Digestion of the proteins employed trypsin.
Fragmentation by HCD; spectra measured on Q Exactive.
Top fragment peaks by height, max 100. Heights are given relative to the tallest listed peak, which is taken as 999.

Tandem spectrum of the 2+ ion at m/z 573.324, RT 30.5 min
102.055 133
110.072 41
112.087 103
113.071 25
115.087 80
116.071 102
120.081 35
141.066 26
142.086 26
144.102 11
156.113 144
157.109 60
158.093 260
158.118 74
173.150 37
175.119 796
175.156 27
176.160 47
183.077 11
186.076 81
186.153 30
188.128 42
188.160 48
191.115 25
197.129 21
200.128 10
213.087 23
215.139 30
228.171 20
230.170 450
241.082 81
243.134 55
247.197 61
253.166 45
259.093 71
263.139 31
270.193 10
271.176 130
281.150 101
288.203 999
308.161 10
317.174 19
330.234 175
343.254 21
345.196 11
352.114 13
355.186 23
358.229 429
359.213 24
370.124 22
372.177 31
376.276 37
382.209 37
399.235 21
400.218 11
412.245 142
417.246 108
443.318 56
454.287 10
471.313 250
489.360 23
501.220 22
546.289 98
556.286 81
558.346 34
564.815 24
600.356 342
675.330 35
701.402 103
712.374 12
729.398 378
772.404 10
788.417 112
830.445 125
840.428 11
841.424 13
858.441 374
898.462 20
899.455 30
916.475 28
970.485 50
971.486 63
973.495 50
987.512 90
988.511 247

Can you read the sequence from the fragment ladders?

The precursor is at m/z 573.324, its charge is 2+, and its neutral mass is 1144.633 Da.

Series: y; read from: C-terminus; start: water plus a proton (19.018):
y1 175.119: +156.101 = R
y2 288.203: +113.084 = L/I
y3 417.246: +129.043 = E
y4 546.289: +129.043 = E
y5 675.330: +129.041 = E
y6 788.417: +113.087 = L/I
Intact peptide (MH+) less the final y ion: 357.22 = Q with the terminal +229.16

b series, N-terminal residue first, counted from a proton (1.007):
b1 358.229: +357.222 = Q with the terminal +229.16
b2 471.313: +113.084 = L/I
b3 600.356: +129.043 = E
b4 729.398: +129.042 = E
b5 858.441: +129.043 = E
(MH+ - H2O) less the final b ion: 269.19 = a gap that could be L/I + R

The matched peptide is (tmt)-QLEEELR, calculated mass 1144.629 Da. Telling L from I takes more than these masses.

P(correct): 99%
Identified fragments: 102.055 = imm E, 112.087 = imm R-NH3, 157.109 = y1-H2O, 158.093 = y1-NH3, 175.119 = y1, 215.139 = LE-CO internal, 230.170 = intact tag, 241.082 = EE-H2O internal, 243.134 = LE internal, 259.093 = EE internal, 270.193 = y2-H2O, 271.176 = y2-NH3, 288.203 = y2, 330.234 = a1, 358.229 = b1, 372.177 = LEE internal, 399.235 = y3-H2O, 400.218 = y3-NH3, 417.246 = y3, 443.318 = a2, 454.287 = b2-NH3, 471.313 = b2, 501.220 = LEEE internal, 546.289 = y4, 600.356 = b3, 675.330 = y5, 701.402 = a4, 712.374 = b4-NH3, 729.398 = b4, 788.417 = y6, 830.445 = a5, 840.428 = b5-H2O, 858.441 = b5